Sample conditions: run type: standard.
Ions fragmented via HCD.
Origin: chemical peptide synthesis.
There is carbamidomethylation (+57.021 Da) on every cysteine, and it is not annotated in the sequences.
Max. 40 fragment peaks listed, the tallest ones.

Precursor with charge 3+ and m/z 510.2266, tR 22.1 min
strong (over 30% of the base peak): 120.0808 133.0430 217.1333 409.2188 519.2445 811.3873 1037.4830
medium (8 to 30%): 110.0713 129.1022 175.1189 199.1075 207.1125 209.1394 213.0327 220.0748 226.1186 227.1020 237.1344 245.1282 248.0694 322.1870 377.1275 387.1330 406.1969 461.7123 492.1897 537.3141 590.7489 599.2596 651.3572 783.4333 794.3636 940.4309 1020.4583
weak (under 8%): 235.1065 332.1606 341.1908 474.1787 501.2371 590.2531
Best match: PFSCPECNKSFR [0.99]
Modified residues: only the fixed ones
Chemical formula: C65H97N19O20S2
Error: -1.2 ppm
Explained intensity: 82%
Backbone bonds with an ion: 10 of 11
Assignments:
ion	m/z
y1	175.1189
y2	322.1870
y3	409.2188
y4	537.3141
y5	651.3572
y6	811.3873
y6++	406.1969
y7	940.4309
y8	1037.4830
y8++	519.2445
y9++	599.2596
b2	245.1282
b3	332.1606
b4	492.1897
y6-NH3	794.3636
y7-H2O++	461.7123
y8-NH3	1020.4583
y9-H2O++	590.2531
y9-NH3++	590.7489
b4-H2O	474.1787
a2	217.1333
int. PE-CO	199.1075
int. FS-CO	207.1125
int. SC-CO	220.0748
int. PE	227.1020
int. FS	235.1065
int. SC	248.0694
int. CPE	387.1330
F immonium	120.0808
C(cam) immonium	133.0430